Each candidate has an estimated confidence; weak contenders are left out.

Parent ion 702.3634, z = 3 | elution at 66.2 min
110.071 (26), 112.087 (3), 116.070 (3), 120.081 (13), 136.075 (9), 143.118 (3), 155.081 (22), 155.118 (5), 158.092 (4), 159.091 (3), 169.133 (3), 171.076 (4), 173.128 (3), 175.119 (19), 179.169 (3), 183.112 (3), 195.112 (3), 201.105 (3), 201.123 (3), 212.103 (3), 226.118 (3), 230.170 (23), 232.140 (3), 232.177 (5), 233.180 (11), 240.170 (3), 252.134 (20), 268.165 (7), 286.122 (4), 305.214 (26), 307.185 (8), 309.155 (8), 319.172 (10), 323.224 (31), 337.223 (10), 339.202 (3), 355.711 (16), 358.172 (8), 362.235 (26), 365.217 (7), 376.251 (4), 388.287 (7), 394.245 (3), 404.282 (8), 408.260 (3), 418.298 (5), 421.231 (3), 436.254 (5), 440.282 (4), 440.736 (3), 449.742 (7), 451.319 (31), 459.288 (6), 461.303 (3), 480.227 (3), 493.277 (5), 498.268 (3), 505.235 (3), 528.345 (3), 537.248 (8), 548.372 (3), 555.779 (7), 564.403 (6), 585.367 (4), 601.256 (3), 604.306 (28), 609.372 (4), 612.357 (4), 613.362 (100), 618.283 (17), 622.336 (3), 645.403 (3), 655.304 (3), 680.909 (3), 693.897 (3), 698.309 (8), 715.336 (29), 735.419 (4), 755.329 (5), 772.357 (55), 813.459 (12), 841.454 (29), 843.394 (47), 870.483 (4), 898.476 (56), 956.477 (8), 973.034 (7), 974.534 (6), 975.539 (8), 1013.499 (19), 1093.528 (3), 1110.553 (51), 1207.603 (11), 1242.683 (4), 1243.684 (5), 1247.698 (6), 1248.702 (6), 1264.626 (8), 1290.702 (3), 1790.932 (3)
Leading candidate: (tmtpro)-GPPGPMGPPGLAGPP(ox)GESGR - 0.90
Modifications: a TMTpro tag on the N-terminus and oxidation on P15
Calculated mass: 2104.0696 Da
Mass error: -0.6 ppm
Share of listed intensity explained: 67%
Backbone bonds with an ion: 16 of 19
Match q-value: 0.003
Order not fixed by the main ion series: P3-G4, P5-M6, G16-E17
Assigned peaks:
* 112.087 = R-NH3 immonium
* 155.081 = int PG
* 158.092 = y1-NH3
* 171.076 = int P(ox)G
* 175.119 = y1
* 195.112 = int PP
* 226.118 = int AGP
* 232.140 = y2
* 252.134 = int PPG
* 268.165 = int PGL
* 286.122 = int GPM
* 305.214 = whole tag
* 309.155 = int GPPG
* 319.172 = y3
* 339.202 = int PGLA
* 358.172 = y7++
* 362.235 = b1
* 365.217 = int PPGL
* 436.254 = int PPGLA
* 459.288 = b2
* 480.227 = int PPGPM
* 493.277 = int PPGLAG
* 505.235 = y5
* 528.345 = a3
* 537.248 = int PPGPMG
* 555.779 = y12++
* 585.367 = a4
* 601.256 = y6-NH3
* 604.306 = y13++
* 613.362 = b4
* 618.283 = y6
* 698.309 = y7-NH3
* 715.336 = y7
* 755.329 = y8-NH3
* 772.357 = y8
* 813.459 = a6
* 841.454 = b6
* 843.394 = y9
* 870.483 = a7
* 898.476 = b7
* 956.477 = y10
* 1013.499 = y11
* 1093.528 = y12-NH3
* 1110.553 = y12
* 1207.603 = y13
* 1264.626 = y14

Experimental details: The sample was obtained from Homo sapiens. Protein cleavage by trypsin. The peptide ions were fragmented by HCD; the mass spectrometer was Orbitrap Exploris 480.